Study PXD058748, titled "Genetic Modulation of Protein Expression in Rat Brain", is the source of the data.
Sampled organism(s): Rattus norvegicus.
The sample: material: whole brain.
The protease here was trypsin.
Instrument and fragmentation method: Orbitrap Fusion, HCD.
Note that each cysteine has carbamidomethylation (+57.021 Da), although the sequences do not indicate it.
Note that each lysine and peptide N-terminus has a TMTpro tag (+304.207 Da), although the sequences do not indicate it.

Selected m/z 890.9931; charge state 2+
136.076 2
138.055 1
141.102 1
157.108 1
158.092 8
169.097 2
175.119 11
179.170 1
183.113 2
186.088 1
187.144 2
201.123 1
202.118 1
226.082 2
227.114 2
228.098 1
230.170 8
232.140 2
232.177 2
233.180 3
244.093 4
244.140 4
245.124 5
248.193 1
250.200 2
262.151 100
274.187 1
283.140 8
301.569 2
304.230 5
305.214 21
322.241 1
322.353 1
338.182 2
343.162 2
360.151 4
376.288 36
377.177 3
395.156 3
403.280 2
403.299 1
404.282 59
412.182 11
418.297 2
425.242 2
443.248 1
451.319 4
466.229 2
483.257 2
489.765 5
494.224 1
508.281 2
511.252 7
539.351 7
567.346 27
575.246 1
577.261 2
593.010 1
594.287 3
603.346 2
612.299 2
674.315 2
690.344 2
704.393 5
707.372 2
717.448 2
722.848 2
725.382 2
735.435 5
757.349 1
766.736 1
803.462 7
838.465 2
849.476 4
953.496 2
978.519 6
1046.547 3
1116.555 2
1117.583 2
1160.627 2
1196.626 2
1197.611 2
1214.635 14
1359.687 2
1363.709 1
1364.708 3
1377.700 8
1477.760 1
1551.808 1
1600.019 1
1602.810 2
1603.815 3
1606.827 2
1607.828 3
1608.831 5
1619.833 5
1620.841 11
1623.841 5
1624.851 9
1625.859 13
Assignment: VYPANEVTLLDSR
Match confidence: 0.99
Could also be: none found
Mods: only the fixed ones; Molecular formula: C73[13C]7H130N18[15N]2O25; Monoisotopic mass: 1779.9692 Da; Error: +1.4 ppm; Matched intensity: 72%; Bond coverage: 11 of 12; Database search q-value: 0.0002; Protein: receptor protein-tyrosine kinase (Epha4, D3ZZK3); Position in protein: 25-37; Taxon: Rattus norvegicus; Precursor neutral mass: 1779.972 Da; Residues the ladder does not order: none
Peaks accounted for:
immonium Y 136.076
internal PA-CO 141.102
y1-H2O 157.108
y1-NH3 158.092
internal PA 169.097
y1 175.119
internal VT-H2O 183.113
internal AN 186.088
internal VT 201.123
internal NE-H2O 226.082
internal NE 244.093
y2-H2O 244.140
y2-NH3 245.124
y2 262.151
internal PAN 283.140
cleaved tag 305.214
internal NEV 343.162
y3-NH3 360.151
a1 376.288
y3 377.177
b1 404.282
internal PANE 412.182
internal EVTL 443.248
internal PANEV 511.252
a2 539.351
b2 567.346
y5 603.346
internal PANEVT 612.299
y6 704.393
b4 735.435
y7 803.462
b5 849.476
b6 978.519
y9 1046.547
y10 1117.583
b8-H2O 1160.627
y11-H2O 1196.626
y11-NH3 1197.611
y11 1214.635
y12-H2O 1359.687
y12 1377.700